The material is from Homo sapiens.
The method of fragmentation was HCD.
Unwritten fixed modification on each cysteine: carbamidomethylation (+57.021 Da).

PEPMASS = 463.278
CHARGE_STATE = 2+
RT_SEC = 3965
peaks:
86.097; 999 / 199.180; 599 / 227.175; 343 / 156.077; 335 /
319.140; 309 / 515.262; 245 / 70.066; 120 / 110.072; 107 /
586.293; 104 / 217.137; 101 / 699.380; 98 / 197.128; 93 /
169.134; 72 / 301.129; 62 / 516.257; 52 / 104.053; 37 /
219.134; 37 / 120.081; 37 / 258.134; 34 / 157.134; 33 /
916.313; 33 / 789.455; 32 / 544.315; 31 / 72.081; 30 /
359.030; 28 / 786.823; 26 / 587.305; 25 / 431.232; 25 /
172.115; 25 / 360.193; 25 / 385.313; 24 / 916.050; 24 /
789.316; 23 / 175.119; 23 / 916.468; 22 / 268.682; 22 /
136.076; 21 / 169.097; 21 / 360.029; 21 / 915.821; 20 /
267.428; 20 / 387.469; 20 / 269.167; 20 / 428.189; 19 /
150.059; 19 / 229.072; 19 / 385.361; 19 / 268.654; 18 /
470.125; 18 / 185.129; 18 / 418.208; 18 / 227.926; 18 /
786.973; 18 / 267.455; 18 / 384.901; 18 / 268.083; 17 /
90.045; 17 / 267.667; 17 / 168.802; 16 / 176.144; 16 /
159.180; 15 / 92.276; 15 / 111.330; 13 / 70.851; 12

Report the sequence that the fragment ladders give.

Precursor m/z = 463.278, charge = 2+, neutral mass = 924.541 Da.

y ions read from the C-terminal end; the starting point is water plus a proton (19.018):
y1 156.077: +137.059 = H
y2 319.140: +163.063 = Y
y3 418.208: +99.068 = V
y4 515.262: +97.054 = P
y5 586.293: +71.031 = A
y6 699.380: +113.087 = L/I
Difference between MH+ and the last y ion: 226.17 = a mass that would fit L/I + L/I

Combined: [226.17]LAPVYH. These steps give only the mass of each gap. I and L are not distinguished.

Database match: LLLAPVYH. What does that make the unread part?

226.17: LL, 226.168 by calculation
Calculated mass 924.543 Da; observed 924.541 Da.

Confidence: confident
Peaks accounted for:
  86.097 imm(L/I)
  199.180 a2
  227.175 b2
  156.077 y1
  319.140 y2
  515.262 y4
  70.066 imm(P)
  110.072 imm(H)
  586.293 y5
  699.380 y6
  197.128 int(PV)
  169.134 int(PV-CO)
  301.129 y2-H2O
  258.134 y4++
  157.134 int(LA-CO)
  72.081 imm(V)
  360.193 int(PVY)
  136.076 imm(Y)
  169.097 int(AP)
  185.129 int(LA)
  418.208 y3